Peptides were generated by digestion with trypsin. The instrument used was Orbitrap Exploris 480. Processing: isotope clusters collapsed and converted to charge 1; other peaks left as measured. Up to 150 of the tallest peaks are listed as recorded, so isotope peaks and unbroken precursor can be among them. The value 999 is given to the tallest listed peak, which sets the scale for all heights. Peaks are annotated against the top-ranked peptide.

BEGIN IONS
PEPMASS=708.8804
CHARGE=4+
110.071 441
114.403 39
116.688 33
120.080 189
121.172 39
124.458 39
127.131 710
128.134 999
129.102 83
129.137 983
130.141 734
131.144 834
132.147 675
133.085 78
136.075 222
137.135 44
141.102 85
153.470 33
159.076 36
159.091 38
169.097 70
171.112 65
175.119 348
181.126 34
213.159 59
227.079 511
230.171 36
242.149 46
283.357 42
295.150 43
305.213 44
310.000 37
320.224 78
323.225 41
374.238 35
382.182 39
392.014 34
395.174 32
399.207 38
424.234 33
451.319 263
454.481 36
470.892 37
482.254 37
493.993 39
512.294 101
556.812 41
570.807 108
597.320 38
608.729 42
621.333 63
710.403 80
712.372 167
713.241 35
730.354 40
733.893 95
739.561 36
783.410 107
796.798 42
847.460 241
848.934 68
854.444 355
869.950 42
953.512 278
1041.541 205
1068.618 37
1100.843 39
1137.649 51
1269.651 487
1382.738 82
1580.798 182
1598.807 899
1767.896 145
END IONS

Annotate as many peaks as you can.
175.119: y1 +R
399.207: y3 +SH
512.294: y4 +L
712.372: y6 +AE
783.410: y7 +A
854.444: y8 +A
953.512: y9 +V
597.320: b2 +(+304.21)-YE
847.460: b4 +LH
424.234: b4++
1041.541: b6 +HG
570.807: b7++ +V
1269.651: b8 +E
1382.738: b9 +I
1598.807: b11 +TD
295.150: y2-NH3
382.182: y3-NH3
1580.798: b11-H2O
141.102: internal PA-CO
169.097: internal PA
171.112: internal VA
213.159: internal IV
242.149: internal VAA
110.071: Imm-H
136.075: Imm-Y
305.213: whole tag
127.131: reporter ion
128.134: reporter ion
129.137: reporter ion
130.141: reporter ion
131.144: reporter ion
132.147: reporter ion

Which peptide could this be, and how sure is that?
(+304.21)-YELHHGVEITDPAIVAAAELSHR
ID confidence: 99%

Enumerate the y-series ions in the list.
y1, y3, y4, y6, y7, y8 and y9.

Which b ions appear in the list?
b2, b4, b6, b7, b8, b9 and b11.

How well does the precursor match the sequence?
Referenced to the computed m/z of 708.8795, the error is +1.2 ppm.